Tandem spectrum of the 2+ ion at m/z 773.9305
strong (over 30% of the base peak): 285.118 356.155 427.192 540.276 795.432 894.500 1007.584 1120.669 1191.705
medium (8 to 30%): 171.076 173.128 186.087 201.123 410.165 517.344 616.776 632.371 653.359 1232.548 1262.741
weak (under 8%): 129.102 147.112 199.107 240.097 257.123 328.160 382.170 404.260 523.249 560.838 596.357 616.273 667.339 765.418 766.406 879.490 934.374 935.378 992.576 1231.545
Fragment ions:
129.102  y(1)-H2O+
147.112  y(1)+
171.076  b(2)+
186.087  int. AN
257.123  a(3)+
285.118  b(3)+
328.160  a(4)+
356.155  b(4)+
404.260  y(3)+
410.165  b(5)-NH3+
427.192  b(5)+
517.344  y(4)+
523.249  b(6)-NH3+
540.276  b(6)+
560.838  y(9)++
596.357  y(10)++
632.371  y(5)+
653.359  b(7)+
765.418  parent-NH3++
795.432  y(6)+
894.500  y(7)+
1007.584  y(8)+
1120.669  y(9)+
1191.705  y(10)+
1262.741  y(11)+
Putative IDs:
1. [+42.0106]-GANAALLVYDITRK (0.99)
Mods: acetylation on the N-terminus
Molecular formula: C69H115N19O21
Bonds covered: 11 of 13
Species: Homo sapiens
Observed mass: 1545.846 Da
Order taken from the database: G1-A2, T12-R13

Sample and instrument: The biological source of the sample is Homo sapiens. The peptides come from proteins digested with trypsin. For these spectra the fragmentation method was HCD.